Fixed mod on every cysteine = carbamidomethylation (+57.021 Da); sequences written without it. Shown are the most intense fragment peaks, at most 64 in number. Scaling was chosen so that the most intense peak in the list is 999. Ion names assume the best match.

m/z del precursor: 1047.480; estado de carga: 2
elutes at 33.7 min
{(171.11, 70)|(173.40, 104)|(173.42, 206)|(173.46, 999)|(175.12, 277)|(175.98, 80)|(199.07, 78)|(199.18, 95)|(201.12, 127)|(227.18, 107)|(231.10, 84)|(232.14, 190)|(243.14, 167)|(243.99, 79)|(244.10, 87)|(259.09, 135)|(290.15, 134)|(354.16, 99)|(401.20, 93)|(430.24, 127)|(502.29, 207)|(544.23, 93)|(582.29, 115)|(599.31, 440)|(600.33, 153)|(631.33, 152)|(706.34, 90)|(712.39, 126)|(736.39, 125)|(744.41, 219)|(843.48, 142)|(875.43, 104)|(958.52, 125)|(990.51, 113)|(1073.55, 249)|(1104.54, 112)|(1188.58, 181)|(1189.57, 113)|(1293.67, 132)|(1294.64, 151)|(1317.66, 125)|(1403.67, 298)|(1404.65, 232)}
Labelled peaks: 175.12 -> y(1), 259.09 -> b(2), 354.16 -> b(3)-H2O, 502.29 -> y(4), 544.23 -> b(5), 631.33 -> y(5), 744.41 -> y(6), 843.48 -> y(7), 958.52 -> y(8), 1073.55 -> y(9), 1188.58 -> y(10), 1403.67 -> y(12)
Top hit: EELGDFSQDDDVIEIVDR
Confidence in the match: high, 99%
Modified residues: none; Monoisotopic mass: 2092.9437 Da; Explained intensity: 31%; Backbone bonds with an ion: 11 of 17; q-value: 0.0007; From protein: Lon protease (lon, Q8RHK0); Position in protein: 233-250; Protein's organism: Fusobacterium nucleatum; Measured neutral mass: 2092.945 Da; Residues the ladder does not order: L3-D5, S7-Q8, I15-D17

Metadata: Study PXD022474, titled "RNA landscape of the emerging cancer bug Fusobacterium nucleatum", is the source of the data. Organism: Fusobacterium nucleatum subsp. nucleatum ATCC 23726. Proteins alkylated, acetone precipitated and trypsin digested; peptides desalted and analysed by nano LC-MS/MS on an Orbitrap Fusion with PicoView ion source. Conditions of this sample: strain: ATCC 23726. For digestion, trypsin was used. Fragmentation by HCD; spectra measured on Orbitrap Fusion.